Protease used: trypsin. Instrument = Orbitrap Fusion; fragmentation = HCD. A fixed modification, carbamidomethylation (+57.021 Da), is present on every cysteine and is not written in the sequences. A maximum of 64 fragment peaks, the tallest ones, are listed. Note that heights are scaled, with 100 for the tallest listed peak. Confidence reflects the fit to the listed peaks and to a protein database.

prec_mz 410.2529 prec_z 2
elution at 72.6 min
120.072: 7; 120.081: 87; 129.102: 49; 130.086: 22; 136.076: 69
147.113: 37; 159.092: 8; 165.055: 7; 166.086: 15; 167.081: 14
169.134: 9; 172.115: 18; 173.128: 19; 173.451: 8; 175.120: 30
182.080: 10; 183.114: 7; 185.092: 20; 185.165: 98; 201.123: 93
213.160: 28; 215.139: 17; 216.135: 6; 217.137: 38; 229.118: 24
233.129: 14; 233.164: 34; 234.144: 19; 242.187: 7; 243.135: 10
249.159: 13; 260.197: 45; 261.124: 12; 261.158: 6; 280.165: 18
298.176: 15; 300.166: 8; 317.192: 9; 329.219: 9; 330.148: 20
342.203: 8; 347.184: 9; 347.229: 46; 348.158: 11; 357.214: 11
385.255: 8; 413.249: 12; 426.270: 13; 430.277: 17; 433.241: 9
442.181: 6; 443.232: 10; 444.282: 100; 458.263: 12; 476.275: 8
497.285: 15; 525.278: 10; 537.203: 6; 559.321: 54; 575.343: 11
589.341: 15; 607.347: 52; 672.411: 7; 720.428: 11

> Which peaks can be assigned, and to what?
y1 (147.113); y2 (260.197); y3 (347.229); y4 (444.282); y5 (607.347); y6 (720.428); b2 (213.160); y1-H2O (129.102); y1-NH3 (130.086); y2-H2O (242.187); y3-H2O (329.219); y4-H2O (426.270); y5-H2O (589.341); a2 (185.165); int(PSL-H2O) (280.165); int(PSL) (298.176); int(YPS-H2O) (330.148); int(YPS) (348.158); imm(Y) (136.076)

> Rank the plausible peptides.
VLYPSLK 0.99

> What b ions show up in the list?
b2.

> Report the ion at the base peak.
m/z 444.282 corresponds to y4, i.e. the last 4 residues (PSLK), charge 1+.

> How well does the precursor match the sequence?
The calculated value is m/z 410.2524, and the resulting error is +1.3 ppm.